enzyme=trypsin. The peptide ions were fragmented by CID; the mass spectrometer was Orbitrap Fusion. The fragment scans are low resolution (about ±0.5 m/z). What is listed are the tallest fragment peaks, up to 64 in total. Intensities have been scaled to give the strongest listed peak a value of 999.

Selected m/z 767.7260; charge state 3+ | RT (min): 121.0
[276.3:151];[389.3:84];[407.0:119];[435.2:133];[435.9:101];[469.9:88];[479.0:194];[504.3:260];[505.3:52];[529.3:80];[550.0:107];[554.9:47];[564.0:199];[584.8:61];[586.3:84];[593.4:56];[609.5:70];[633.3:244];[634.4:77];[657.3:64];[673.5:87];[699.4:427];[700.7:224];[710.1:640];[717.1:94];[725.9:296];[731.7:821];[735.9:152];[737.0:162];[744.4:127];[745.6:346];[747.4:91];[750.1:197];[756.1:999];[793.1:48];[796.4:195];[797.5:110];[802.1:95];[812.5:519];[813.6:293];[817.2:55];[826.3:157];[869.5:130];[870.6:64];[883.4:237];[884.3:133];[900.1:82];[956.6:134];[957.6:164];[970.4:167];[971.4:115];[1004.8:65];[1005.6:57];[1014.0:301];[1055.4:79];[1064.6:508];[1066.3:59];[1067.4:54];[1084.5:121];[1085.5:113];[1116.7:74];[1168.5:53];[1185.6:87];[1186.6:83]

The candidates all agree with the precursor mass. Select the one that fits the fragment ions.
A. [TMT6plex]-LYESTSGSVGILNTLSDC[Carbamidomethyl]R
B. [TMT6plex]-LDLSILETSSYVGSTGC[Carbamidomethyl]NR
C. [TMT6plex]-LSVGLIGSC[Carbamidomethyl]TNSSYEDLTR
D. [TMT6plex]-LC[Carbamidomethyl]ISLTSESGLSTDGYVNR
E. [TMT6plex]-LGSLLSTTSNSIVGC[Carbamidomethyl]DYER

C fits best.

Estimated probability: 99%
Annotated peaks: 276.3 = y2; 389.3 = y3; 479.0 = b8^2; 504.3 = y4; 505.3 = y4 iso1; 529.3 = b3; 550.0 = b9-H2O^2; 586.3 = b4; 593.4 = y10^2; 609.5 = b10^2; 633.3 = y5; 634.4 = y5 iso1; 657.3 = b11-H2O^2; 673.5 = y11^2; 699.4 = b5; 710.1 = b12^2; 717.1 = y12^2; 744.4 = b13-H2O^2; 745.6 = y13^2; 796.4 = y6; 797.5 = y6 iso1; 802.1 = y14^2; 812.5 = b6; 813.6 = b6 iso1; 869.5 = b7; 870.6 = b7 iso1; 883.4 = y7; 884.3 = y7 iso1; 956.6 = b8; 970.4 = y8; 971.4 = y8 iso1; 1014.0 = b17^2; 1084.5 = y9; 1116.7 = b9; 1168.5 = y10-NH3; 1185.6 = y10